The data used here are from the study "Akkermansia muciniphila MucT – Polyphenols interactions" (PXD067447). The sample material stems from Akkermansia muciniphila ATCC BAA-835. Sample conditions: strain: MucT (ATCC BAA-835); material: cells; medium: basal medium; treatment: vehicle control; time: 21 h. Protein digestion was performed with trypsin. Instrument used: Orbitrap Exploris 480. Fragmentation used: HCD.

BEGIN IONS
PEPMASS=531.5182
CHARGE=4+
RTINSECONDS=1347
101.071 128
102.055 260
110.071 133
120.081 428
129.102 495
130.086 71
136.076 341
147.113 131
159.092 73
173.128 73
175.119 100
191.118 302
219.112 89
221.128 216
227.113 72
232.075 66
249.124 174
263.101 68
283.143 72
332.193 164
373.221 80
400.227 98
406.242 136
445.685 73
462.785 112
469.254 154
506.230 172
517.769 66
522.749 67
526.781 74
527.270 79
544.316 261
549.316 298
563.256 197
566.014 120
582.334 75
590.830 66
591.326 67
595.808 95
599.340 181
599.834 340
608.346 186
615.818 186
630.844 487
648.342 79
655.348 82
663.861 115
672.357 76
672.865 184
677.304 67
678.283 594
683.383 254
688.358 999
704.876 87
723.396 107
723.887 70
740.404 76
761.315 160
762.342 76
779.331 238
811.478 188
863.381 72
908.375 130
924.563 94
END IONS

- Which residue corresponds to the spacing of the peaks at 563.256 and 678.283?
  Measured gap 115.027 versus residue mass 115.027: a match to aspartate (D).

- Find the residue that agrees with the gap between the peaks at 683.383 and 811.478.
  A difference of 128.095 is observed; it matches lysine (K), residue mass 128.095.

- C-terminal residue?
  It is lysine (K).

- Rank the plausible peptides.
  SRFDGDTEQYLKTLHGQK
Confidence: high

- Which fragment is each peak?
  101.071 immonium Q | 102.055 immonium E | 110.071 immonium H | 120.081 immonium F | 129.102 y1-H2O | 130.086 y1-NH3 | 136.076 immonium Y | 147.113 y1 | 227.113 b2-NH3 | 263.101 int. FD | 332.193 y3 | 406.242 y7++ | 445.685 b8-H2O++ | 462.785 y8++ | 469.254 y4 | 506.230 b4 | 544.316 y9++ | 563.256 b5 | 582.334 y5 | 599.340 y10-H2O++ | 599.834 y10-NH3++ | 608.346 y10++ | 663.861 y11-H2O++ | 672.865 y11++ | 678.283 b6 | 683.383 y6 | 723.396 y12++ | 761.315 b7-H2O | 779.331 b7 | 811.478 y7 | 908.375 b8 | 924.563 y8

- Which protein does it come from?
  PpiC-type peptidyl-prolyl cis-trans isomerase (Amuc_0167, B2ULW7), residues 142 to 159.

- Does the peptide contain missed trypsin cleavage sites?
  Number missed: 2, directly after R2 and K12.

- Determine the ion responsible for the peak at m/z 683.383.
  Ion y6 is the peak at m/z 683.383: the last 6 residues (TLHGQK), charge 1+.

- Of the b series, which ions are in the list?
  b4, b5, b6, b7 and b8.